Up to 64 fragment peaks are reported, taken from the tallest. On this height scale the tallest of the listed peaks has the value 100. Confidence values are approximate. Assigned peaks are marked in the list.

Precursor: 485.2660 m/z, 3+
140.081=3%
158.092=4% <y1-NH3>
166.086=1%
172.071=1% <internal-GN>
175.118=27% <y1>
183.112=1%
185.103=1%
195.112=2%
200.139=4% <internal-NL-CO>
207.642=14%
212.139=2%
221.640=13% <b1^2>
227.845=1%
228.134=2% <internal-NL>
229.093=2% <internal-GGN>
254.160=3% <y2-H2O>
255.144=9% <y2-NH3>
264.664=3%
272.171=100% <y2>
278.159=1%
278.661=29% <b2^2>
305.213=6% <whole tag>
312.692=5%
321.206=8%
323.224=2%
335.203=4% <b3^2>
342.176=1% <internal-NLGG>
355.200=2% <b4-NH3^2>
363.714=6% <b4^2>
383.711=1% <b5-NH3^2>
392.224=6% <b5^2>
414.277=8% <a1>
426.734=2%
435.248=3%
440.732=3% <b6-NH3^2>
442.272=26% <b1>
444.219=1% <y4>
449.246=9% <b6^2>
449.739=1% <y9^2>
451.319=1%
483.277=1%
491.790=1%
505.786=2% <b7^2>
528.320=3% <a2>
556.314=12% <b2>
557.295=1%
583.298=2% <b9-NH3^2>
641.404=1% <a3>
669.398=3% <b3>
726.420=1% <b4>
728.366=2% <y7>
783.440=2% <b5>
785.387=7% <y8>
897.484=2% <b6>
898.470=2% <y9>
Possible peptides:
1) (+304.21)-HNLGGNLGDPR (prob. 99%)
Formula: C55[13C]7H101N19[15N]2O19
Cleavages seen: 9 of 10
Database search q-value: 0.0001
Taxon: Homo sapiens
Measured neutral mass: 1452.776 Da

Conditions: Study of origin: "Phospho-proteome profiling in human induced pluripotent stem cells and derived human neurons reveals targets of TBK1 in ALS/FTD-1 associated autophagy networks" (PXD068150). Species sampled: Homo sapiens. Sample details: method: TMTpro 18-plex, Orbitrap HCD MS2. Enzymatic digestion was performed using trypsin. The method of fragmentation was HCD.